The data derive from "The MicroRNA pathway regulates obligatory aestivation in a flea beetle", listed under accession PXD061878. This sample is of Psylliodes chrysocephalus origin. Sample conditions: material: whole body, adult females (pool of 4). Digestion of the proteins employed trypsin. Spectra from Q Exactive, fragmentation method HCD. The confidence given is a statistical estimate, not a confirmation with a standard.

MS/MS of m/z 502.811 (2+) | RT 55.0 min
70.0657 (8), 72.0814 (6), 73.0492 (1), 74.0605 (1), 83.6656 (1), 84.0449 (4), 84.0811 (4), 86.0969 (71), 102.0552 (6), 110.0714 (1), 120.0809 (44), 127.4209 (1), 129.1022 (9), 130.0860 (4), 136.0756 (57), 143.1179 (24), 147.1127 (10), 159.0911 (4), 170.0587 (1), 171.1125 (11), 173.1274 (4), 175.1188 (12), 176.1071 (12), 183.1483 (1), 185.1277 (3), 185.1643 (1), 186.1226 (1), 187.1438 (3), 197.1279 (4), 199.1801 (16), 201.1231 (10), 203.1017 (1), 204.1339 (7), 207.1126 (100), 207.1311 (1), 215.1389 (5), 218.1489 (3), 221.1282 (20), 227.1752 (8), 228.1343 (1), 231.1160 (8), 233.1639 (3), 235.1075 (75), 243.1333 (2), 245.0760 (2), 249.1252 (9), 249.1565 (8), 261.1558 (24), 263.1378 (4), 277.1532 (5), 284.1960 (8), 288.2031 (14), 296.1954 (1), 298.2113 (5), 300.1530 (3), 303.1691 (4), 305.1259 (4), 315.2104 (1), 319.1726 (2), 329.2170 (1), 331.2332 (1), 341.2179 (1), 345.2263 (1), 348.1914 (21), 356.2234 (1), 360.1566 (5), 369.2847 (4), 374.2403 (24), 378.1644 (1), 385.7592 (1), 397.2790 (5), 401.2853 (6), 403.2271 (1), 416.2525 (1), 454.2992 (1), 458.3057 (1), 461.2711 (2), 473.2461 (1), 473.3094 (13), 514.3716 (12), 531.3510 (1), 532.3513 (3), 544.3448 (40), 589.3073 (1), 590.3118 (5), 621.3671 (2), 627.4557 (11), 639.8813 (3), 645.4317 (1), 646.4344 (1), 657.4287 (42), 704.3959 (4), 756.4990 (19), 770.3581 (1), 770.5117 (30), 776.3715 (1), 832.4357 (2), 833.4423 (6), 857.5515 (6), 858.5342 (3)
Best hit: FTEIILLR (99%)
Modified residues: none
Molecular formula: C48H81N11O12
Share of listed intensity explained: 26%
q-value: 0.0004
Precursor neutral mass: 1003.607 Da
Stretches of unproven order: none
Marked peaks: 74.0605 immonium T, 84.0449 immonium E-H2O, 86.0969 immonium L/I, 102.0552 immonium E, 120.0809 immonium F, 175.1188 y1, 221.1282 a2, 231.1160 b2-H2O, 249.1252 b2, 288.2031 y2, 360.1566 b3-H2O, 378.1644 b3, 401.2853 y3, 514.3716 y4, 627.4557 y5, 756.4990 y6, 857.5515 y7